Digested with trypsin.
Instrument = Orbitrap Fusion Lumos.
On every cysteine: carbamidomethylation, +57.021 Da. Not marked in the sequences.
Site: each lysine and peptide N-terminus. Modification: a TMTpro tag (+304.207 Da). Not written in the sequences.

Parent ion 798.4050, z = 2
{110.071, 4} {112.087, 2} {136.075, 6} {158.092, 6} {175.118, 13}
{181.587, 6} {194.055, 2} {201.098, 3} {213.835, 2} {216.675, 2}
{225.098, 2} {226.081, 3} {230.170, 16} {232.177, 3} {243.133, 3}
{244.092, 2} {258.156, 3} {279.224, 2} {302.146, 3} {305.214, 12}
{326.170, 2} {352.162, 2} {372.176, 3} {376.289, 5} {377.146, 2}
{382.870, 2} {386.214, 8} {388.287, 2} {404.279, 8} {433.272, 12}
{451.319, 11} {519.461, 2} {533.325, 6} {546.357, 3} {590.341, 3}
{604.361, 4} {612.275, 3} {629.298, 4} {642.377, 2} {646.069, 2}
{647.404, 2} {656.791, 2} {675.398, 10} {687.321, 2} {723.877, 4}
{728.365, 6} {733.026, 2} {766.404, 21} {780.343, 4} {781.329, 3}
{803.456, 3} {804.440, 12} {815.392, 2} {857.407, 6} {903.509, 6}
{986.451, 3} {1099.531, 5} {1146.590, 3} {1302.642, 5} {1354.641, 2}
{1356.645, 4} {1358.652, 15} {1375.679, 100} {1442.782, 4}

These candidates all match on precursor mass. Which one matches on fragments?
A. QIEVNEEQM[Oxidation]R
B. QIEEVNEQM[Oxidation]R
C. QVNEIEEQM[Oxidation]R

B, that is, QIEEVNEQM[Oxidation]R.

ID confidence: 99%
Annotated peaks: 112.087 [imm. R-NH3], 158.092 [y1-NH3], 175.118 [y1], 258.156 [y2-CH4SO], 305.214 [tag ion], 386.214 [y3-CH4SO], 433.272 [b1], 546.357 [b2], 629.298 [y5-CH4SO], 647.404 [a3], 675.398 [b3], 728.365 [y6-CH4SO], 766.404 [precursor-CH4SO^2], 804.440 [b4], 857.407 [y7-CH4SO], 903.509 [b5], 986.451 [y8-CH4SO], 1099.531 [y9-CH4SO], 1146.590 [b7]